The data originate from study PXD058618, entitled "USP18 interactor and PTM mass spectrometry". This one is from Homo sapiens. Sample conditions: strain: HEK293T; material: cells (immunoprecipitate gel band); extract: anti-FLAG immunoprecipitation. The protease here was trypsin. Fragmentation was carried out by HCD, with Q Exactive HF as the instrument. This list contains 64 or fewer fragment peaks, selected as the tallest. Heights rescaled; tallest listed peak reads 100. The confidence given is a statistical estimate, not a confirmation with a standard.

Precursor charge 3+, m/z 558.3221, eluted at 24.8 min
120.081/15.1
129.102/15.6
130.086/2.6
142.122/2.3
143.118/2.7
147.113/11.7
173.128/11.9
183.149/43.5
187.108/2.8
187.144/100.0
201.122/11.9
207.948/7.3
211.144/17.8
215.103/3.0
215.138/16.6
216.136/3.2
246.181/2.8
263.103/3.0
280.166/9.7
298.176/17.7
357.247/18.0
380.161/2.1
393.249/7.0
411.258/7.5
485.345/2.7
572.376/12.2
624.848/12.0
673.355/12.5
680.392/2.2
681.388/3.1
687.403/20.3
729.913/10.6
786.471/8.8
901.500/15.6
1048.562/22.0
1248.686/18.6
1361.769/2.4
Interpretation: TLPLSLFDVDSKPLK, 99%
Modifications: none
Monoisotopic mass: 1671.9447 Da
Precursor mass error: -0.2 ppm
Bond coverage: 11 of 14
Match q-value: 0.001
Protein match: Ubl carboxyl-terminal hydrolase 18 (USP18, Q9UMW8)
Peak labels:
| m/z | ion |
|---|---|
| 147.113 | y1 |
| 357.247 | y3 |
| 485.345 | y4 |
| 572.376 | y5 |
| 687.403 | y6 |
| 786.471 | y7 |
| 901.500 | y8 |
| 1048.562 | y9 |
| 1248.686 | y11 |
| 624.848 | y11++ |
| 1361.769 | y12 |
| 681.388 | y12++ |
| 729.913 | y13++ |
| 215.138 | b2 |
| 129.102 | y1-H2O |
| 130.086 | y1-NH3 |
| 187.144 | a2 |
| 173.128 | internal LS-CO |
| 183.149 | internal LP-CO |
| 187.108 | internal DV-CO |
| 201.122 | internal LS |
| 211.144 | internal LP |
| 215.103 | internal DV |
| 216.136 | internal SK |
| 263.103 | internal FD |
| 280.166 | internal PLS-H2O |
| 298.176 | internal PLS |
| 411.258 | internal LPLS |
| 673.355 | internal PLSLFD |
| 120.081 | imm(F) |